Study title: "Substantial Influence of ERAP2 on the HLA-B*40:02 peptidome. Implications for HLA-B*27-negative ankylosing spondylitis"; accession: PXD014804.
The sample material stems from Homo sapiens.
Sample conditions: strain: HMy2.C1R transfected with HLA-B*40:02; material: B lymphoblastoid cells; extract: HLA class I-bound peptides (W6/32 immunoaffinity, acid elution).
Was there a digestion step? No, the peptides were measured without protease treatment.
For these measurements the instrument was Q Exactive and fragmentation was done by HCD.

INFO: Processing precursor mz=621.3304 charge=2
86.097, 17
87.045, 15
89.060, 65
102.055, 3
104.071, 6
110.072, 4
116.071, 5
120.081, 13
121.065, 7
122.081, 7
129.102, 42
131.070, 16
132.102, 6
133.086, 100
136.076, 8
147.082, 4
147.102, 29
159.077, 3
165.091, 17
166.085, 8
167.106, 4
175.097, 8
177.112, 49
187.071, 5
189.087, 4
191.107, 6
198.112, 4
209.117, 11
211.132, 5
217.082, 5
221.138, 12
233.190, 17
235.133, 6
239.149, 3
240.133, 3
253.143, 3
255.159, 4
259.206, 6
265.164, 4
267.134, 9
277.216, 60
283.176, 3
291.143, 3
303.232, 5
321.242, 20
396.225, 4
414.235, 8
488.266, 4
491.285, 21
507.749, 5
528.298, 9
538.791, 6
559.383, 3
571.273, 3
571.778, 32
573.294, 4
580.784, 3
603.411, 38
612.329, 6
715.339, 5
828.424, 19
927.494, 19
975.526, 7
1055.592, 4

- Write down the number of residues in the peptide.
  10 residues in total.

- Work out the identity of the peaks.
  y1 (166.085); y2 (267.134); y5 (715.339); y6 (828.424); y7 (927.494); y8 (1055.592); y8(2+) (528.298); b2 (187.071); b4 (414.235); b8 (975.526); b8(2+) (488.266); b9(2+) (538.791); b4-H2O (396.225); b5-H2O(2+) (255.159); a2 (159.077); prec-H2O(2+) (612.329); imm(L/I) (86.097); imm(E) (102.055); imm(F) (120.081); imm(Y) (136.076)

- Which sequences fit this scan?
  {"GEKVLRYETF": "99%"}

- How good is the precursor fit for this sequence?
  The m/z calculates to 621.3299, so the error is +0.9 ppm.